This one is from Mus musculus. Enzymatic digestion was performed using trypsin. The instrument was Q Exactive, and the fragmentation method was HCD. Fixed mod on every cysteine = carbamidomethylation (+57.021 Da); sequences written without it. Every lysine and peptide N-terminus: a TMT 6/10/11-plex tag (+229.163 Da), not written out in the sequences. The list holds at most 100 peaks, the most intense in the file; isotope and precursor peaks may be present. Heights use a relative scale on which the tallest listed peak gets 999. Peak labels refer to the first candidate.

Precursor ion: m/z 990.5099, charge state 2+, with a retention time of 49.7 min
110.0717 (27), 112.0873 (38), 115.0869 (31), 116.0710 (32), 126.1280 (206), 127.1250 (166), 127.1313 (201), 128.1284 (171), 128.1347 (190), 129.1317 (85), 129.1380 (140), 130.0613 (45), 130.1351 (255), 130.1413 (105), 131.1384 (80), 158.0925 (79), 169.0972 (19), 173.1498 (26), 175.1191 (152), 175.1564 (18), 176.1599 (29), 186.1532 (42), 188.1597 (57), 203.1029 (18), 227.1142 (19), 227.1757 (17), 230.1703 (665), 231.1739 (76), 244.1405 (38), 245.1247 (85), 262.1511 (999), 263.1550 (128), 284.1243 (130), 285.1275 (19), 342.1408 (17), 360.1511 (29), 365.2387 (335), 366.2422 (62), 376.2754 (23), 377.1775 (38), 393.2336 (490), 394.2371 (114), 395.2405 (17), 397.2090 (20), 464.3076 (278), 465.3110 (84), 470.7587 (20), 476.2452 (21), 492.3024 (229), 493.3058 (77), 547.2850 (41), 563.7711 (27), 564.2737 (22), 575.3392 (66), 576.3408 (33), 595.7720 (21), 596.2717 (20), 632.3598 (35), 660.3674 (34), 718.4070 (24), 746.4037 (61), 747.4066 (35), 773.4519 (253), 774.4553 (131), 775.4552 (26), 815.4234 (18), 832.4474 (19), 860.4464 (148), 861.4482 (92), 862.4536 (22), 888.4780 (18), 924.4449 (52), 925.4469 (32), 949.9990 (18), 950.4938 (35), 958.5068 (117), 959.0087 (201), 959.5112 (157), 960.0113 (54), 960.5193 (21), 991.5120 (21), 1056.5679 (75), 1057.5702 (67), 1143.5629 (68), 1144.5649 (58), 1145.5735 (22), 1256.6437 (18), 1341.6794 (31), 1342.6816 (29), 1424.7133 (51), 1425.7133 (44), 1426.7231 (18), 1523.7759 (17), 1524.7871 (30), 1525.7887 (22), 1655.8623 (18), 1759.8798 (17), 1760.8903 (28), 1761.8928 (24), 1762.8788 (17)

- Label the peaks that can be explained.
  175.12	y1 +R
262.15	y2 +S
377.18	y3 +D
476.25	y4 +V
547.29	y5 +A
660.37	y6 +L
773.45	y7 +L
888.48	y8 +D
1056.57	y10 +PA
1341.68	y13 +GNN
393.23	b1 +Y
492.30	b2 +V
924.44	b6
158.09	y1-NH3
244.14	y2-H2O
245.12	y2-NH3
360.15	y3-NH3
1424.71	y14-CH4SO
1523.78	y15-CH4SO
575.34	b3-CH4SO
632.36	b4-CH4SO
746.40	b5-CH4SO
860.45	b6-CH4SO
1143.56	b9-CH4SO
1256.64	b10-CH4SO
365.24	a1
464.31	a2
958.51	precursor-CH4SO^2
169.10	int PA
227.18	int LL
284.12	int PAD
397.21	int PADL
112.09	imm. R-NH3
230.17	whole tag
126.13	tag reporter
127.13	tag reporter
127.13	tag reporter
128.13	tag reporter
128.13	tag reporter
129.13	tag reporter
129.14	tag reporter
130.14	tag reporter
130.14	tag reporter
131.14	tag reporter
231.17	whole tag+i
263.16	y2+i
285.13	int PAD+i
366.24	a1+i
394.24	b1+i
395.24	b1+2i
465.31	a2+i
493.31	b2+i
576.34	b3-CH4SO+i
747.41	b5-CH4SO+i
774.46	y7+i
775.46	y7+2i
861.45	b6-CH4SO+i
862.45	b6-CH4SO+2i
925.45	b6+i
959.01	precursor-CH4SO^2+i
959.51	precursor-CH4SO^2+2i
960.01	precursor-CH4SO^2+3i
1057.57	y10+i
1144.56	b9-CH4SO+i
1145.57	b9-CH4SO+2i
1342.68	y13+i
1425.71	y14-CH4SO+i
1426.72	y14-CH4SO+2i
1524.79	y15-CH4SO+i
1525.79	y15-CH4SO+2i

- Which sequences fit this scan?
  1) YVM[Oxidation]GNNPADLLAVDSR [0.99]

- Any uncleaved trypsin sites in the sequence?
  It has none.